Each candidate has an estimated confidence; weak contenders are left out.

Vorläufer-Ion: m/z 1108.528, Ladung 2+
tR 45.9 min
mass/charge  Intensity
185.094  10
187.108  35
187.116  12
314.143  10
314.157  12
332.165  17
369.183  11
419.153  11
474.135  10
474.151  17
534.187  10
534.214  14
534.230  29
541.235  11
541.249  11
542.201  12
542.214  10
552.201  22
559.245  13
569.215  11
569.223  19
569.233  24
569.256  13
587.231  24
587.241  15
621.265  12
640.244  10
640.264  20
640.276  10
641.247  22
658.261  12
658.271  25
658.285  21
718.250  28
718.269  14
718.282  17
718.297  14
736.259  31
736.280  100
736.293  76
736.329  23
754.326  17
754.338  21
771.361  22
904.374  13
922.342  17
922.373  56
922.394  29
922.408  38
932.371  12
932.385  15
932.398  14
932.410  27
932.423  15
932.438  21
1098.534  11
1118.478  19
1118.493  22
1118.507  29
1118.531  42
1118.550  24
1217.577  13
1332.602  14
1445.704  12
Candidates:
#1 EDDNIAIIDVPVPSFSDSDPA (probable)
Matched intensity: 32%
Protein match: Integral membrane protein 2A (ITM2A, O43736)
Position in protein: 119-139
Species: Homo sapiens
Order not fixed by the main ion series: E1-N4, P11-V12, P13-D19, P20-A21
Annotated peaks:
  922.373 y9
  187.108 y2
  534.230 int(PSFSD)
  1118.507 y11
  658.271 b6
  587.231 b5
  641.247 b6-NH3
  771.361 b7
  640.264 b6-H2O
  569.223 b5-H2O
  474.151 b4
  332.165 int(PSF)
  754.326 b7-NH3
  1332.602 y13
  904.374 y9-H2O
  559.245 a5
  1217.577 y12
  1445.704 y14
  314.157 int(PSF-H2O)
  1098.534 b10

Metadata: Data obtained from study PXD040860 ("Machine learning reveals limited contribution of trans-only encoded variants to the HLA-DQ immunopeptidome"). The material is from Homo sapiens. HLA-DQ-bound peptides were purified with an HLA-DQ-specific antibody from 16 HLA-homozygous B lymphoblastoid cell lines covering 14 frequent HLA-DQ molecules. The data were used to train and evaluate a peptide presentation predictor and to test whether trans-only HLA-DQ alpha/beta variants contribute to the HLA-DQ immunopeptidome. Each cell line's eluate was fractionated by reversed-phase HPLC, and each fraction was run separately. The sample: run type: fraction series; strain: IHW09063; material: HLA-homozygous B lymphoblastoid cells; medium: RPMI with 15% fetal bovine serum and sodium pyruvate; extract: HLA-DQ-bound peptides (SPVL3 antibody affinity eluate); fraction: RP-HPLC fraction 25. Note that the peptides were measured with no protease digestion. Instrument = TripleTOF 5600.